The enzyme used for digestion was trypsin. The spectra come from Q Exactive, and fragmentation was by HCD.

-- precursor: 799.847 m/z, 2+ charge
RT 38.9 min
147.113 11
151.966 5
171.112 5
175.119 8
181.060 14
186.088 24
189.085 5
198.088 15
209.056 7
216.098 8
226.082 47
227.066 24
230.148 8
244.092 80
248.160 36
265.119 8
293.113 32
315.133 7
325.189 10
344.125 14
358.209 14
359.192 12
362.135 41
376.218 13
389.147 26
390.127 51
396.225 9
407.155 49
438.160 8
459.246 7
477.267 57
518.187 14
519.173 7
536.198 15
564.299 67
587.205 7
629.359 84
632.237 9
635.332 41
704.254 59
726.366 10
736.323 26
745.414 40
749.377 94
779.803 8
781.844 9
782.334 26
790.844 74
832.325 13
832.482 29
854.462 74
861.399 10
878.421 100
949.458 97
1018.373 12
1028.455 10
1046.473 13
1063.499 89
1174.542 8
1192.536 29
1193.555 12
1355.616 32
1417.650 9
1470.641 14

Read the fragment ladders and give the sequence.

Given a precursor m/z of 799.847 and a charge of 2+, the neutral mass equals 1597.679 Da.

y ions, from the C-terminus, starting at water plus a proton (19.018):
y1 147.113: +128.095 = K
y2 248.160: +101.047 = T
y3 376.218: +128.058 = Q
y4 477.267: +101.049 = T
y5 564.299: +87.032 = S
y6 635.332: +71.033 = A
y7 749.377: +114.045 = N
y8 878.421: +129.044 = E
y9 949.458: +71.037 = A
y10 1063.499: +114.041 = N
y11 1192.536: +129.037 = E
y12 1355.616: +163.080 = Y
y13 1470.641: +115.025 = D
Taking the last y ion from MH+ leaves 128.05 = Q

The b ladder begins at 1.007 (a proton) and is read from the N-terminus:
b2 244.092: +243.085 = possibly D + Q, or E + N, or G + W (order not shown)
b3 407.155: +163.063 = Y
b4 536.198: +129.043 = E

The matched sequence, QDYENAENASTQTK, has a theoretical mass of 1597.686 Da.

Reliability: 99%
What each peak is: y1 +K = 147.11 | y2 +T = 248.16 | y3 +Q = 376.22 | y4 +T = 477.27 | y5 +S = 564.30 | y6 +A = 635.33 | y7 +N = 749.38 | y8 +E = 878.42 | y9 +A = 949.46 | y10 +N = 1063.50 | y11 +E = 1192.54 | y12 +Y = 1355.62 | y13 +D = 1470.64 | b2 +QD = 244.09 | b3 +Y = 407.16 | b4 +E = 536.20 | y2-H2O = 230.15 | y3-H2O = 358.21 | y3-NH3 = 359.19 | y8-NH3 = 861.40 | y10-NH3 = 1046.47 | y11-H2O = 1174.54 | b2-H2O = 226.08 | b2-NH3 = 227.07 | b3-H2O = 389.15 | b3-NH3 = 390.13 | b4-H2O = 518.19 | b4-NH3 = 519.17 | b6-NH3 = 704.25 | b9-NH3 = 1018.37 | a2 = 216.10 | precursor-H2O++ = 790.84 | NA internal = 186.09 | YE-CO internal = 265.12 | YE internal = 293.11